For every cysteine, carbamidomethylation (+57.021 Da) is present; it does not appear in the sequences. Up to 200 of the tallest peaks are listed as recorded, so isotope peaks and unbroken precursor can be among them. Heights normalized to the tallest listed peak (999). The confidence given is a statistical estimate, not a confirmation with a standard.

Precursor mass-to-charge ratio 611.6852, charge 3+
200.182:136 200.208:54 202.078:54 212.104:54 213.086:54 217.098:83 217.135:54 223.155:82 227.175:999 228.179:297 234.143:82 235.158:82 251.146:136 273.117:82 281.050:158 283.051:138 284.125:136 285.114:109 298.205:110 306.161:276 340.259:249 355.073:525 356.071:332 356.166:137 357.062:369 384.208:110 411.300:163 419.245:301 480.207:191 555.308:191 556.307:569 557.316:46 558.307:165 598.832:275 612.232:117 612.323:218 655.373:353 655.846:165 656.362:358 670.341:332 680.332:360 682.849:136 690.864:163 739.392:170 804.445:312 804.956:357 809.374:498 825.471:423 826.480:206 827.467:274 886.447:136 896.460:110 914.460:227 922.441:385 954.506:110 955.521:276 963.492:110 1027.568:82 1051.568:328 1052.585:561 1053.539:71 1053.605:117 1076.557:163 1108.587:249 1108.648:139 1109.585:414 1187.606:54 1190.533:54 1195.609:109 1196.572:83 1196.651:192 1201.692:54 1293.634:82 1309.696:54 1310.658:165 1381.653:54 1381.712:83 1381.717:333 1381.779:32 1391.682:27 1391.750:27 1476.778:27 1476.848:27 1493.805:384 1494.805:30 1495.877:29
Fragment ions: 227.175 [b2], 556.307 [y4], 825.471 [y7], 1493.805 [y14], 655.373 [y5], 1051.568 [y9], 419.245 [y3], 228.179 [b2 M+1], 306.161 [y2], 1108.587 [y10], 340.259 [b3], 826.480 [y7 M+1], 690.864 [y13(2+)], 284.125 [int GPE], 954.506 [y8], 1195.609 [y11], 273.117 [int ANS], 557.316 [y4 M+1], 1494.805 [y14 M+1], 1476.778 [y14-17]
Shortlist:
1. LIILANSGPEGLVHIMR: 0.99
Molecular formula: C82H141N23O22S
Intensity explained: 32%
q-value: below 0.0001
Residues the ladder does not order: A5-N6, G11-L12, M16-R17

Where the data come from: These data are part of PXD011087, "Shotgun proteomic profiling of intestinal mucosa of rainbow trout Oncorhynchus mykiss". Sample: Oncorhynchus mykiss. Recorded for this sample: material: posterior intestinal mucosa; treatment: Yersinia ruckeri biotype 2 (A7959-11) bath exposure; time: 3 days post exposure; extract: FASP tryptic digest. Cleavage enzyme: trypsin. The experiment used TripleTOF 5600 as its mass spectrometer.